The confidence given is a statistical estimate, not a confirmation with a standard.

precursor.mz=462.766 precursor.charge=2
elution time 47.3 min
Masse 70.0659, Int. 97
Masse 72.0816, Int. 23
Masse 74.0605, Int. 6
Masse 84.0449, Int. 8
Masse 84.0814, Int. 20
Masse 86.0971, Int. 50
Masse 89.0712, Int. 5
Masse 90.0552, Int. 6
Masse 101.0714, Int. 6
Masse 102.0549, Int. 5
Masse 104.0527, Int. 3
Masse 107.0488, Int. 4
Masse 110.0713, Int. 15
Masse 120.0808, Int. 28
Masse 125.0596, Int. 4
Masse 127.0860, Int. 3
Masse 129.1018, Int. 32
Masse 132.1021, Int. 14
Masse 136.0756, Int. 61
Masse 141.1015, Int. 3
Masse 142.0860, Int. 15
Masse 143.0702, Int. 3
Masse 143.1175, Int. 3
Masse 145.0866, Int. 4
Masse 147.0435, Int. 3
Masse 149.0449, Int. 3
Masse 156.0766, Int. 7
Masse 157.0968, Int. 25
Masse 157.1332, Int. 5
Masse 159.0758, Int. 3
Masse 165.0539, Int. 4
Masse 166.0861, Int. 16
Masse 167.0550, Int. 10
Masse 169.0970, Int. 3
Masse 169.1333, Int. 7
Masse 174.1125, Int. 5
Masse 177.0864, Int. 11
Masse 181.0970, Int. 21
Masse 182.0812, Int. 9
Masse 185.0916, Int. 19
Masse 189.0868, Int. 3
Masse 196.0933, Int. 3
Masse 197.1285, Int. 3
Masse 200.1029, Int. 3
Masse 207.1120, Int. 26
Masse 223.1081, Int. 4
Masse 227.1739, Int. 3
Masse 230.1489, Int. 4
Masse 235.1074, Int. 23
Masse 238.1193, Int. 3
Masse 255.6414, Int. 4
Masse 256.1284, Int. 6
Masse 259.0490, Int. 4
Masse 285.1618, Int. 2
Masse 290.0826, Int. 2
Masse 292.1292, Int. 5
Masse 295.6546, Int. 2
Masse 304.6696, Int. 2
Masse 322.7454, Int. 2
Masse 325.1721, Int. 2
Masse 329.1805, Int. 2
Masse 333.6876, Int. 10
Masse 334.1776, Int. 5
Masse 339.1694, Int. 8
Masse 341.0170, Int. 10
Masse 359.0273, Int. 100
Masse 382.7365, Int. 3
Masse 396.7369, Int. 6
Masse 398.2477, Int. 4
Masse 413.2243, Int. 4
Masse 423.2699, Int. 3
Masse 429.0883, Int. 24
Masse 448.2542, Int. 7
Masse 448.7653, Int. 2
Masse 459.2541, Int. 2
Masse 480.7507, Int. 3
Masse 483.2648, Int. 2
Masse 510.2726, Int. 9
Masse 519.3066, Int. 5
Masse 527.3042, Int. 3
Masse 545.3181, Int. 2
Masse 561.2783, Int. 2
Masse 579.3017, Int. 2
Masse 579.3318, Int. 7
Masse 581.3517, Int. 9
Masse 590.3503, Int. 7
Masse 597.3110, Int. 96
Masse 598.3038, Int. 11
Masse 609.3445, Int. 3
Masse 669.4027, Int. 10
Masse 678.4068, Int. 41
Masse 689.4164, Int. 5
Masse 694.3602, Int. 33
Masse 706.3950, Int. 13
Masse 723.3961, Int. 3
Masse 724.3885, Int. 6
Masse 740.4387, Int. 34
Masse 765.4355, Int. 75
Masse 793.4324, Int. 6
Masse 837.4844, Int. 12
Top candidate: SPAARNPVL - very high, 99%
Explained intensity: 41% | Backbone bonds with an ion: 7 of 8 | From protein: Chromosome transmission fidelity protein 18 homolog (CHTF18, Q8WVB6) | Organism: Homo sapiens | Neutral mass: 923.517 Da | Order not fixed by the main ion series: A4-R5
Annotation: 70.07 = Imm-P, 72.08 = Imm-V, 86.10 = Imm-L/I, 132.10 = y1, 157.10 = a2, 185.09 = b2, 238.12 = b3-H2O, 256.13 = b3, 339.17 = b7-NH3²⁺, 413.22 = int(AARN), 483.26 = b5, 579.30 = b6-H2O, 597.31 = b6, 669.40 = y6, 694.36 = b7, 740.44 = y7, 765.44 = a8, 793.43 = b8, 837.48 = y8

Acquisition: Species sampled: Homo sapiens. Conditions of this sample: extract: MHC class I immunoprecipitated peptides. The spectra come from peptides that were not subjected to protease digestion. Tandem mass spectra were obtained on orbitrap.